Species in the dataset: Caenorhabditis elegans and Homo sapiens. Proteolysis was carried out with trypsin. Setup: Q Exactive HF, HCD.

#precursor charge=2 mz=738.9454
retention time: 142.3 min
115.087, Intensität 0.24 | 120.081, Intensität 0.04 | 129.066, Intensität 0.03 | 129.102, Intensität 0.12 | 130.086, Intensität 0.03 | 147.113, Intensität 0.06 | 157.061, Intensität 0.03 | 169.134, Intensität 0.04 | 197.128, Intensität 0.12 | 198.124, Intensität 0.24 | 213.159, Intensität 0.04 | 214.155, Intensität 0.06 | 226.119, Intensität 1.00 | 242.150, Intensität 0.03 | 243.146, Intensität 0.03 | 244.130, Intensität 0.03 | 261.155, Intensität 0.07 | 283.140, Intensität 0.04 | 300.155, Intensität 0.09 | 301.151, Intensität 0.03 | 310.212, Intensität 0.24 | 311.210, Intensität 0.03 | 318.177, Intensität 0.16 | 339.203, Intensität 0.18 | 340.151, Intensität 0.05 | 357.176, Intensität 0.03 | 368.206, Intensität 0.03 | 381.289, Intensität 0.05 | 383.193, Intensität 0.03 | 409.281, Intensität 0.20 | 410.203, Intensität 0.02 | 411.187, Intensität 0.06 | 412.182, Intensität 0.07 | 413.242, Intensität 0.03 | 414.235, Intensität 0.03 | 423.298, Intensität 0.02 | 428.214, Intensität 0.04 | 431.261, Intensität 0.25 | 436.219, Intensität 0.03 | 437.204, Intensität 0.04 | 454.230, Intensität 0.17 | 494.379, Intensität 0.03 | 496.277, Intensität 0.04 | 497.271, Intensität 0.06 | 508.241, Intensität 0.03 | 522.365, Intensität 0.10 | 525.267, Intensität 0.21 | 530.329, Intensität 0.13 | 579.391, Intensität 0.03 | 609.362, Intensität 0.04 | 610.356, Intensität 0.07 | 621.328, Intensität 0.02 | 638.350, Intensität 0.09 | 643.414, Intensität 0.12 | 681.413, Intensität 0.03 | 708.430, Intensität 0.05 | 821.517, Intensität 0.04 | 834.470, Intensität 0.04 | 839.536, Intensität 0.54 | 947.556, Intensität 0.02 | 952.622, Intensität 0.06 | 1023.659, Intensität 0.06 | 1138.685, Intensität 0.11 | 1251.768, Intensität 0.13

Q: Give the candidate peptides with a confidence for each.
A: PQLDAIPVLVLGNK
Confidence: very strong, 99%

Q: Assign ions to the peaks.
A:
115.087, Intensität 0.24 unassigned | 120.081, Intensität 0.04 unassigned | 129.066, Intensität 0.03 unassigned | 129.102, Intensität 0.12 y1-H2O | 130.086, Intensität 0.03 y1-NH3 | 147.113, Intensität 0.06 y1 | 157.061, Intensität 0.03 unassigned | 169.134, Intensität 0.04 int. PV-CO | 197.128, Intensität 0.12 int. PV | 198.124, Intensität 0.24 a2 | 213.159, Intensität 0.04 int. VL | 214.155, Intensität 0.06 int. QL-CO | 226.119, Intensität 1.00 b2 | 242.150, Intensität 0.03 int. QL | 243.146, Intensität 0.03 y2-H2O | 244.130, Intensität 0.03 y2-NH3 | 261.155, Intensität 0.07 y2 | 283.140, Intensität 0.04 unassigned | 300.155, Intensität 0.09 int. LDA | 301.151, Intensität 0.03 y3-NH3 | 310.212, Intensität 0.24 int. IPV | 311.210, Intensität 0.03 a3 | 318.177, Intensität 0.16 y3 | 339.203, Intensität 0.18 b3 | 340.151, Intensität 0.05 unassigned | 357.176, Intensität 0.03 int. QLD | 368.206, Intensität 0.03 unassigned | 381.289, Intensität 0.05 unassigned | 383.193, Intensität 0.03 unassigned | 409.281, Intensität 0.20 int. PVLV | 410.203, Intensität 0.02 unassigned | 411.187, Intensität 0.06 unassigned | 412.182, Intensität 0.07 unassigned | 413.242, Intensität 0.03 int. LDAI | 414.235, Intensität 0.03 y4-NH3 | 423.298, Intensität 0.02 int. IPVL | 428.214, Intensität 0.04 int. QLDA | 431.261, Intensität 0.25 y4 | 436.219, Intensität 0.03 b4-H2O | 437.204, Intensität 0.04 b4-NH3 | 454.230, Intensität 0.17 b4 | 494.379, Intensität 0.03 unassigned | 496.277, Intensität 0.04 unassigned | 497.271, Intensität 0.06 a5 | 508.241, Intensität 0.03 b5-NH3 | 522.365, Intensität 0.10 int. PVLVL | 525.267, Intensität 0.21 b5 | 530.329, Intensität 0.13 y5 | 579.391, Intensität 0.03 int. PVLVLG | 609.362, Intensität 0.04 unassigned | 610.356, Intensität 0.07 a6 | 621.328, Intensität 0.02 b6-NH3 | 638.350, Intensität 0.09 b6 | 643.414, Intensität 0.12 y6 | 681.413, Intensität 0.03 y13-H2O++ | 708.430, Intensität 0.05 unassigned | 821.517, Intensität 0.04 unassigned | 834.470, Intensität 0.04 b8 | 839.536, Intensität 0.54 y8 | 947.556, Intensität 0.02 b9 | 952.622, Intensität 0.06 y9 | 1023.659, Intensität 0.06 y10 | 1138.685, Intensität 0.11 y11 | 1251.768, Intensität 0.13 y12